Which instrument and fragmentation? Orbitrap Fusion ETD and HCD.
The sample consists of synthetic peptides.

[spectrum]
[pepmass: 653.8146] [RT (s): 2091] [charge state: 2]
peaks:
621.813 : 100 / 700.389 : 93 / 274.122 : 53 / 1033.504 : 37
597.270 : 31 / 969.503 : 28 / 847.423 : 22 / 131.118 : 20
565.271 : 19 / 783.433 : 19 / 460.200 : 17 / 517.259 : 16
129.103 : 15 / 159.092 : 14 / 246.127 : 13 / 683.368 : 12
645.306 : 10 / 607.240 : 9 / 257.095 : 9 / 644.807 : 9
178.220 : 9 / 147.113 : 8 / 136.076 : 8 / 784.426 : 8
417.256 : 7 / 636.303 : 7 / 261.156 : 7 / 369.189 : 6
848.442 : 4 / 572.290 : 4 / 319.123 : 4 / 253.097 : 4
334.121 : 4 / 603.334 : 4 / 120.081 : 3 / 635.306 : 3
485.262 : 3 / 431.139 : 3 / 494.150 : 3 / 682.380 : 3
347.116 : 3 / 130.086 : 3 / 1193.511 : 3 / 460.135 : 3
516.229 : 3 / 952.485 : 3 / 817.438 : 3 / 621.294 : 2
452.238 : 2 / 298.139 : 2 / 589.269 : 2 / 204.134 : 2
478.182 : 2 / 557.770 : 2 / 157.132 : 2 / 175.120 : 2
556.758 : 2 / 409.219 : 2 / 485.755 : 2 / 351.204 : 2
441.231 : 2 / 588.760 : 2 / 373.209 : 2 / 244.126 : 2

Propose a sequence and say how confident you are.
#1 LC(+57.02)WM(+15.99)PWRNK, 99%

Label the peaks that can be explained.
621.813: precursor-CH4SO++
700.389: y5
274.122: b2
1033.504: y7
597.270: y8++
969.503: y7-CH4SO
847.423: y6
565.271: y8-CH4SO++
783.433: y6-CH4SO
460.200: b3
517.259: y7++
129.103: y1-H2O
159.092: immonium W
246.127: a2
683.368: y5-NH3
645.306: precursor-NH3++
607.240: b4
644.807: precursor-H2O++
147.113: y1
784.426: y6-CH4SO 13C
417.256: y3
261.156: y2
319.123: int(C(+57.02)W-CO)
334.121: int(WM(+15.99))
603.334: y4
485.262: y7-CH4SO++
494.150: int(C(+57.02)WM(+15.99))
347.116: int(C(+57.02)W)
130.086: y1-NH3
589.269: y8-NH3++ 13C
588.760: y8-NH3++
244.126: y2-NH3